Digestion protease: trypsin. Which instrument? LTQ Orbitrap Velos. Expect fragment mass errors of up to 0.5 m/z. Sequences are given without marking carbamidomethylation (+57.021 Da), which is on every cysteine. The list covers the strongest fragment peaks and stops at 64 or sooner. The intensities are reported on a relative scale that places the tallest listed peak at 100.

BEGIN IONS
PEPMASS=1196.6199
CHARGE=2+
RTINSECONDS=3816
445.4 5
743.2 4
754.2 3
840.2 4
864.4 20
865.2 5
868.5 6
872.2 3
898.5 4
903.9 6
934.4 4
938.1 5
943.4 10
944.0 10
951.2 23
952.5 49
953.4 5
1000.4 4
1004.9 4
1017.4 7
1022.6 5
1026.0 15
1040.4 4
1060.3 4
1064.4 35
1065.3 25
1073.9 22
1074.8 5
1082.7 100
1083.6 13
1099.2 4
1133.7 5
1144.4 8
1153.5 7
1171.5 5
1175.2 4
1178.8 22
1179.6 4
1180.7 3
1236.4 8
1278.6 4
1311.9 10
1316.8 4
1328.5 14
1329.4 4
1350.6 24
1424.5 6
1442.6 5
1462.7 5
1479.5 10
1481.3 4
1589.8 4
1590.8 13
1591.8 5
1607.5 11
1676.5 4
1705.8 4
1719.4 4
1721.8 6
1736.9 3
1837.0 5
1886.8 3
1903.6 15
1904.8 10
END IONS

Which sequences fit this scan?
IDIFPAKQENGDLSPFSGTSLR
Estimated probability: 99%

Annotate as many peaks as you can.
{"y20^2+": 1082.7, "y18^2+": 952.5, "y10": 1064.4, "y10 13C": 1065.3, "y13": 1350.6, "y9": 951.2, "y8": 864.4, "y18": 1903.6, "y19^2+": 1026.0, "b12": 1328.5, "y15": 1607.5, "y18-18^2+": 943.4, "y14": 1479.5, "y12": 1236.4, "b13-17": 1424.5, "y16^2+": 868.5, "y17^2+": 903.9, "b12 13C": 1329.4, "y9-17": 934.4, "y18-17": 1886.8}

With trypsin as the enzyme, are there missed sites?
Missed cleavage count: 1; located after K7.

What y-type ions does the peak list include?
y8, y9, y10, y12, y13, y14, y15, y16, y17, y18, y19 and y20.

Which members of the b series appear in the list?
b12.

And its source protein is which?
Isoform 2 of 1-phosphatidylinositol 4,5-bisphosphate phosphodiesterase gamma-1 (PLCG1, P19174-2), residues 1209 to 1230.